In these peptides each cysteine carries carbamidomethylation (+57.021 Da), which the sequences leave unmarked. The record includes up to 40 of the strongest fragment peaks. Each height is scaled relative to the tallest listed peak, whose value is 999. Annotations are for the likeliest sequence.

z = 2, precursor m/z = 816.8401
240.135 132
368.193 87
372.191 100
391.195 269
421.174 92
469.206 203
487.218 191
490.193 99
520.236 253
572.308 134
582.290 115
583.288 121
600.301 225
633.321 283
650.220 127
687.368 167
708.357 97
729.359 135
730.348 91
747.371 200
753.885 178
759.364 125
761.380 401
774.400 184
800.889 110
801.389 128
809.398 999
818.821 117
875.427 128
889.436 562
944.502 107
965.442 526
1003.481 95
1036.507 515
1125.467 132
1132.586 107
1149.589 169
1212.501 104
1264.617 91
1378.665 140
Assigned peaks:
- 708.357: y6
- 965.442: y8
- 1125.467: y9
- 1212.501: y10
- 421.174: b4
- 633.321: y5-H2O
- 490.193: b5-H2O
- 650.220: b6-H2O
Candidate peptides:
1. GFDTSCPCGDFIEK (0.90)
Mods: only the fixed ones
Share of listed intensity explained: 18%
Neutral mass: 1631.666 Da

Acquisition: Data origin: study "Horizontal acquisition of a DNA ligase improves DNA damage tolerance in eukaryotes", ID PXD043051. Sample species: Adineta vaga. The sample: material: whole animal soluble protein extract. Protease used: trypsin. Acquisition was done on timsTOF Pro.